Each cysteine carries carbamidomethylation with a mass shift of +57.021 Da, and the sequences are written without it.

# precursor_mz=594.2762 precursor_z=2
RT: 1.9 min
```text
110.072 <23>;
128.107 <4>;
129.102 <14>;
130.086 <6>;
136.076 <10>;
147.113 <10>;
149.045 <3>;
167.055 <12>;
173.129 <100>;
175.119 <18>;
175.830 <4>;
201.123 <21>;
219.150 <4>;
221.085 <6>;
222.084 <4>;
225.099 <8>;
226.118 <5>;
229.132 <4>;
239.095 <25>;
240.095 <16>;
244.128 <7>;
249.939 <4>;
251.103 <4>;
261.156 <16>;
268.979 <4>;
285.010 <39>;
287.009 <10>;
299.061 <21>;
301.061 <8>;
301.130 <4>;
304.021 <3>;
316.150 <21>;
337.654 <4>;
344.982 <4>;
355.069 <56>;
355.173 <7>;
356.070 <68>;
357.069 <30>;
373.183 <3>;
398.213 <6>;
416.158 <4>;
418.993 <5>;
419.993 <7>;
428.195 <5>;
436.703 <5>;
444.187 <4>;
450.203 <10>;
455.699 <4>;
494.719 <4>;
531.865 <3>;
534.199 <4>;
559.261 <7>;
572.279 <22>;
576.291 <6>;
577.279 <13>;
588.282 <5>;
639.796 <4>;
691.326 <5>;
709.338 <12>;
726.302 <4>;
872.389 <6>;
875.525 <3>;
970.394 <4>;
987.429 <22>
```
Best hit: SIDYHSSHNK
Confidence: confident
Modifications: none | Theoretical neutral mass: 1186.5367 Da | Error: +1.0 ppm | Share of listed intensity explained: 41% | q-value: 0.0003 | Species: Chlamydomonas reinhardtii | Neutral mass: 1186.538 Da | Termini: one end was not made by the enzyme
Ions assigned: a2 173.129, H immonium 110.072, y5 572.279, y8 987.429, b3 316.150, b2 201.123, y2 261.156, y1-18 129.102, y6 709.338, y1 147.113, Y immonium 136.076, y2-17 244.128, y6^2 355.173, y3 398.213, y1-17 130.086, y7-17^2 428.195, y7^2 436.703, y6-18 691.326, internal-DYH 416.158, y8-17 970.394

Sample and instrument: This one is from Chlamydomonas reinhardtii. The study asks how different transition zone proteins control the protein composition of cilia in Chlamydomonas reinhardtii. Cilia were isolated from wild type and three transition zone mutants (tctn1, cep290, nphp4) and profiled by label-free proteomics. Sample conditions: strain: 21gr (CC-1690, mt+); genotype: wild type; material: cilia. Digestion protease: trypsin. The instrument was Q Exactive HF, and the fragmentation method was HCD.